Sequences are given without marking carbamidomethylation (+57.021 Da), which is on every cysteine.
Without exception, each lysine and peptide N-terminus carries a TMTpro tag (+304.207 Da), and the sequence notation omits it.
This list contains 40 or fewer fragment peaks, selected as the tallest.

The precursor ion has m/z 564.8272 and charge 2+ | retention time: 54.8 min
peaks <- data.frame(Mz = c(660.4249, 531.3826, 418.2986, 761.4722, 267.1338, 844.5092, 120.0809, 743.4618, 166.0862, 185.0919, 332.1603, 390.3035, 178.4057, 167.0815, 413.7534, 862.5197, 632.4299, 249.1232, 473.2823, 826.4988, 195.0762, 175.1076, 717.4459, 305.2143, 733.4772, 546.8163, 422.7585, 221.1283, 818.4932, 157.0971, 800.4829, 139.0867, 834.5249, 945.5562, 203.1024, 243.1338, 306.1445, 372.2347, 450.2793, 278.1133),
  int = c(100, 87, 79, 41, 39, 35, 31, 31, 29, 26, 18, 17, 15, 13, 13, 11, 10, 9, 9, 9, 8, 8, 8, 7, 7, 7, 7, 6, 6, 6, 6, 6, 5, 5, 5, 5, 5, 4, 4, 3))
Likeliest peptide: ILETTTF - 99%
Mods: only the fixed ones; Calculated mass: 1127.6399 Da; Precursor error: -0.0 ppm; Explained intensity: 79%; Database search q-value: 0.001; Protein: UDP-glucose:glycoprotein glucosyltransferase 1 (UGGT1, Q9NYU2); Protein positions: 659-665; Species: Homo sapiens; Precursor neutral mass: 1127.640 Da; Peptide ends: one end was not made by the enzyme; Order not fixed by the main ion series: none
Marked peaks: y1 = 166.0862; y2 = 267.1338; b1 = 418.2986; b2 = 531.3826; b3 = 660.4249; b4 = 761.4722; b5 = 862.5197; y2-H2O = 249.1232; b4-H2O = 743.4618; b5-H2O = 844.5092; b6-H2O = 945.5562; a1 = 390.3035; a3 = 632.4299; a4 = 733.4772; a5 = 834.5249; internal TT-CO = 175.1076; internal TT-H2O = 185.0919; internal TT = 203.1024; internal LE = 243.1338; Imm-F = 120.0809; cleaved tag = 305.2143

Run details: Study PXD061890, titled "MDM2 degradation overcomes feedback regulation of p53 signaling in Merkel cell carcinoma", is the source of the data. Derived from Homo sapiens. Enzymatic digestion was performed using trypsin. Acquisition: HCD on Orbitrap Fusion Lumos.